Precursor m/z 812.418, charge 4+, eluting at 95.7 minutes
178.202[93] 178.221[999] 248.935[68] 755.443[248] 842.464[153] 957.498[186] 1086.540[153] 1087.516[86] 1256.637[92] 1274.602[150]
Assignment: QLK(+114.04)EAQVQYPLQTFAIGMEDSPDLLAAR
Certainty: weak
Could also be: none
Fragment ions: y7 (755.443), y9 (957.498), y10 (1086.540), y8 (842.464), y12 (1274.602)

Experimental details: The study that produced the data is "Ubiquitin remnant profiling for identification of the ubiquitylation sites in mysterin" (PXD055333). Sample: Homo sapiens. The sample: strain: HEK293T; material: cells; extract: K-ε-GG ubiquitin remnant peptide enrichment. Digestion protease: trypsin. Spectra were acquired by HCD fragmentation; the instrument was Orbitrap Fusion Lumos.